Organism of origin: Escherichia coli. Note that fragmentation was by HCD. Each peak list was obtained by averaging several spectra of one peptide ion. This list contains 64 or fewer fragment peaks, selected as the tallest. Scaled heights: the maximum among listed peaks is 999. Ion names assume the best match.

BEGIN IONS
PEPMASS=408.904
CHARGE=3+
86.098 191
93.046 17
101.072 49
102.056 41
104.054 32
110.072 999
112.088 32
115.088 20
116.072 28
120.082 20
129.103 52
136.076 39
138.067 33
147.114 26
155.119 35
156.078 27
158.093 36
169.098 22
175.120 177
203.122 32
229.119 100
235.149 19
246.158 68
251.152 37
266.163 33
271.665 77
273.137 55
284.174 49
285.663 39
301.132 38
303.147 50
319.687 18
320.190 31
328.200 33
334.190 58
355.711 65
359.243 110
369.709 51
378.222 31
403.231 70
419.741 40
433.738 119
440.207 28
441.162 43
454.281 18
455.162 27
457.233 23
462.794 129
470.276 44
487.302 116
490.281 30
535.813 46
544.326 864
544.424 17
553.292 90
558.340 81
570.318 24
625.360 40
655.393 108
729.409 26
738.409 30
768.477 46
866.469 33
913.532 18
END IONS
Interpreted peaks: 175.120 -> y1 +R, 246.158 -> y2 +A, 359.243 -> y3 +I, 487.302 -> y4 +Q, 558.340 -> y5 +A, 655.393 -> y6 +P, 328.200 -> y6²⁺, 768.477 -> y7 +L, 462.794 -> y8²⁺ +R, 544.326 -> y9²⁺ +Y, 301.132 -> b2 +HY, 457.233 -> b3 +R, 229.119 -> b3²⁺, 570.318 -> b4 +L, 285.663 -> b4²⁺, 334.190 -> b5²⁺ +P, 738.409 -> b6 +A, 369.709 -> b6²⁺, 866.469 -> b7 +Q, 433.738 -> b7²⁺, 490.281 -> b8²⁺ +I, 158.093 -> y1-NH3, 470.276 -> y4-NH3, 319.687 -> y6-NH3²⁺, 454.281 -> y8-NH3²⁺, 535.813 -> y9-NH3²⁺, 440.207 -> b3-NH3, 553.292 -> b4-NH3, 273.137 -> a2, 403.231 -> prec-NH3³⁺, 169.098 -> internal PA, 86.098 -> imm L/I, 101.072 -> imm Q, 110.072 -> imm H, 112.088 -> imm R-NH3, 136.076 -> imm Y
Proposed peptides:
- HYRLPAQIAR [99%]
Monoisotopic mass: 1223.6887 Da
Intensity explained: 81%
Taxon: Escherichia coli